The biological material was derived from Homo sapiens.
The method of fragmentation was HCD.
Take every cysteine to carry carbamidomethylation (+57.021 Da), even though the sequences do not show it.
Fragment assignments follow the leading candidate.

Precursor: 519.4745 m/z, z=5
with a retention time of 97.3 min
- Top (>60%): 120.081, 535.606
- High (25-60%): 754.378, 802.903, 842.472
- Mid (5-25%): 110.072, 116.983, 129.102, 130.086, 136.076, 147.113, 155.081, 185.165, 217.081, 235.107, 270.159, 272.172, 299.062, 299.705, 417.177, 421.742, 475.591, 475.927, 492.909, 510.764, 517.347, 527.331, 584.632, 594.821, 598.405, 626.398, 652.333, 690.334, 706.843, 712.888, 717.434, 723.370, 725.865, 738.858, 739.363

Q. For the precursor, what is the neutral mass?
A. Mass (neutral) 2592.336 Da, computed as (m/z − 1.00728) × 5.

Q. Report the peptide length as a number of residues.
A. Peptide length = 23 residues.

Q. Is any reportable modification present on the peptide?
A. No, none to report.

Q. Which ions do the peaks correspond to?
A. 147.113 -> y(1), 517.347 -> y(4), 594.821 -> y(10)++, 652.333 -> y(11)++, 725.865 -> y(12)++, 754.378 -> y(13)++, 802.903 -> y(14)++, 535.606 -> y(14)+++, 584.632 -> y(15)+++, 527.331 -> b(5), 626.398 -> b(6), 842.472 -> b(8), 421.742 -> b(8)++, 129.102 -> y(1)-H2O, 130.086 -> y(1)-NH3, 185.165 -> a(2), 598.405 -> a(6), 155.081 -> internal-PG, 217.081 -> internal-TD, 417.177 -> internal-DFPG, 120.081 -> Imm-F

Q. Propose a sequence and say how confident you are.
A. VLRGTVTDFPGFDERADAETLRK
Probability: 99%

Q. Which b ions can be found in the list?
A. b5, b6 and b8.

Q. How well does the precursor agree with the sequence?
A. The error is +2.5 ppm relative to the theoretical m/z of 519.4732.

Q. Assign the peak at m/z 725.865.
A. m/z 725.865 is y(12)++: the last 12 residues (FDERADAETLRK), charge 2+.

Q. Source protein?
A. Annexin A5 (ANXA5, P08758), residues 4 to 26.